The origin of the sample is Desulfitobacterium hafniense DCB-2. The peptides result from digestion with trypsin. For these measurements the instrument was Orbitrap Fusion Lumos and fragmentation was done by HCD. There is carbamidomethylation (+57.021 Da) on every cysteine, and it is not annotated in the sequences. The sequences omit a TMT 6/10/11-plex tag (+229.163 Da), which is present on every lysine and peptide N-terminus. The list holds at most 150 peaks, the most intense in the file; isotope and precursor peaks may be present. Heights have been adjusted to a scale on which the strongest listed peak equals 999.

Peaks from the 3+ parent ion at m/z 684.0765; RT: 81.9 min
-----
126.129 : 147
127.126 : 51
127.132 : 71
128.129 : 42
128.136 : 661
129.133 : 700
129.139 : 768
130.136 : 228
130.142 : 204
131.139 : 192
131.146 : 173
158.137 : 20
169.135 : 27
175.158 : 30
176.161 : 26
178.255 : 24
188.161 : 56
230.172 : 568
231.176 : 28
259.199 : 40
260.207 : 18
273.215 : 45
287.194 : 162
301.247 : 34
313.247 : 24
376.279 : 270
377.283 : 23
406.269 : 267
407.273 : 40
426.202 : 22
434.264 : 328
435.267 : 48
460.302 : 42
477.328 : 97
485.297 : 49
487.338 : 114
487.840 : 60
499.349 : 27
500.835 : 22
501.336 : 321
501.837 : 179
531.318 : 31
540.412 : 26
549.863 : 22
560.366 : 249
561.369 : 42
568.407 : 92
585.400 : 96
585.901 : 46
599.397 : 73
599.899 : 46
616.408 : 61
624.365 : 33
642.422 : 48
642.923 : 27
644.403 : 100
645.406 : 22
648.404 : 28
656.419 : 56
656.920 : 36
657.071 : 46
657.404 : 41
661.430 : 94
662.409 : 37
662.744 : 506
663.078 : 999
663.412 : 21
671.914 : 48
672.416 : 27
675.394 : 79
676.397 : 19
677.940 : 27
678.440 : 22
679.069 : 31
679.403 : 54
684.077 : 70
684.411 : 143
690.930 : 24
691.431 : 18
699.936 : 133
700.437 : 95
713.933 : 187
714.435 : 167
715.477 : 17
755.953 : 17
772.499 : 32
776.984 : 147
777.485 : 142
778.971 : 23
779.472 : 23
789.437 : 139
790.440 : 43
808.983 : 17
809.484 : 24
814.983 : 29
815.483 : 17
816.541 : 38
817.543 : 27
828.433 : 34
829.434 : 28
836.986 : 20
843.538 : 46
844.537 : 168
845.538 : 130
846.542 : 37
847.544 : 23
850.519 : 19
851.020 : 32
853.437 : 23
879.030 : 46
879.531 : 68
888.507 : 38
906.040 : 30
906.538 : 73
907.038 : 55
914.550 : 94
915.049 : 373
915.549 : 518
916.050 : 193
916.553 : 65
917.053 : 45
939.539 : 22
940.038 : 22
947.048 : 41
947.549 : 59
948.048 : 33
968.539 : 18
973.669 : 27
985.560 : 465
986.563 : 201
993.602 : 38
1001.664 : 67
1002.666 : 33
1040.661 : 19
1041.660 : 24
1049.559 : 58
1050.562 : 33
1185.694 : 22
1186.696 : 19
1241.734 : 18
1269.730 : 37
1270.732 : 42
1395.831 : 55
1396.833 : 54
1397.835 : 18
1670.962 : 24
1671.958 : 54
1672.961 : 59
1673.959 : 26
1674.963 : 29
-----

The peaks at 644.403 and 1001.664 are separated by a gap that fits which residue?
The distance between the peaks is 357.261, which fits the residue mass of lysine (K) with a TMT 6/10/11-plex tag, 357.258.

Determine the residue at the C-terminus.
K, lysine.

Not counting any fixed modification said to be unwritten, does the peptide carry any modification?
Yes. Present: oxidation on M10.

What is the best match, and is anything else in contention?
GFPLKPVNDM[Oxidation]TK, probability 99%

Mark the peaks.
tag reporter: 126.129
tag reporter: 127.126
tag reporter: 127.132
tag reporter: 128.129
tag reporter: 128.136
tag reporter: 129.133
tag reporter: 129.139
tag reporter: 130.136
tag reporter: 130.142
tag reporter: 131.139
tag reporter: 131.146
tag ion: 230.172
tag ion M+1: 231.176
a1: 259.199
b1: 287.194
y1: 376.279
y1 M+1: 377.283
a2: 406.269
a2 M+1: 407.273
int. PVND: 426.202
b2: 434.264
b2 M+1: 435.267
y2-17: 460.302
y2: 477.328
b5(2+): 501.336
b5(2+) M+1: 501.837
b3: 531.318
b6(2+): 549.863
y3-64: 560.366
y3-64 M+1: 561.369
int. PLK: 568.407
b7(2+): 599.397
b7(2+) M+1: 599.899
a4: 616.408
y3: 624.365
b4: 644.403
b4 M+1: 645.406
b8(2+): 656.419
b8(2+) M+1: 656.920
prec-64(3+): 662.744
prec-64(3+) M+1: 663.078
prec-64(3+) M+2: 663.412
y4-64: 675.394
y4-64 M+1: 676.397
prec(3+): 684.077
prec(3+) M+1: 684.411
b9(2+): 713.933
b9(2+) M+1: 714.435
int. FPLK: 715.477
y10-64(2+): 776.984
y10-64(2+) M+1: 777.485
y5-64: 789.437
y5-64 M+1: 790.440
y10(2+): 808.983
y10(2+) M+1: 809.484
y5: 853.437
y6-64: 888.507
a5: 973.669
y7-64: 985.560
y7-64 M+1: 986.563
b5: 1001.664
b5 M+1: 1002.666
y7: 1049.559
y7 M+1: 1050.562

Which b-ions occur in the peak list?
b1, b2, b3, b4, b5, b6, b7, b8 and b9.